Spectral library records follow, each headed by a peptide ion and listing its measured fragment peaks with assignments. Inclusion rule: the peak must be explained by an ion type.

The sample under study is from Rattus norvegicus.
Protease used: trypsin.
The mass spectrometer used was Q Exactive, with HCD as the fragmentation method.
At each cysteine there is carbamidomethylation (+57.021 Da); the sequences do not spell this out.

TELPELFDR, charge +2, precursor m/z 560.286
158.092 5 y1-NH3
175.119 35 y1
199.108 6 PE-CO internal
203.103 59 a2
227.103 10 PE internal
231.097 100 b2
290.149 8 y2
388.702 6 y6 2+
437.221 4 y3
532.293 4 y4-H2O
550.295 22 y4
679.342 10 y5
759.369 8 y6-NH3
776.393 95 y6
889.475 18 y7
Estimated probability: 99%

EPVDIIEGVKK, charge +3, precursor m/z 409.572
147.113 100 y1
209.092 99 b2-H2O
275.207 37 y2
423.187 41 b4-H2O
431.298 54 y4
451.272 23 y8 2+
542.330 24 y5-H2O
560.340 94 y5
673.423 84 y6
786.507 20 y7
901.534 23 y8
Estimated probability: 99%

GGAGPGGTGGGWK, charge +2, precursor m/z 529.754
147.113 42 y1
158.092 32 a3
186.088 100 b3
198.088 20 GGT-H2O internal
215.114 12 a4
216.098 13 GGT internal
243.108 14 b4
269.124 16 GPGG internal
408.703 26 y9 2+
504.260 12 y5
605.302 13 y6
662.317 29 y7
701.325 16 y8-H2O
719.345 52 y8
816.394 61 y9
873.414 35 y10
Estimated probability: 99%

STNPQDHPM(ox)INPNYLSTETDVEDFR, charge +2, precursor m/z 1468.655
175.119 13 y1
322.187 100 y2
341.146 6 PQD internal
437.212 10 y3
566.255 10 y4
643.264 7 b6
665.322 24 y5
752.330 16 a7
780.327 62 b7
1111.489 7 y9
1137.490 10 b10
1187.539 12 b11-CH4SO
1198.509 15 y10
1251.542 18 b11
1311.601 12 y11
1436.653 19 precursor-CH4SO 2+
1685.765 36 y14
1799.793 20 y15
2092.947 22 b19-CH4SO
2156.947 16 b19
2615.110 11 b23
Estimated probability: 99%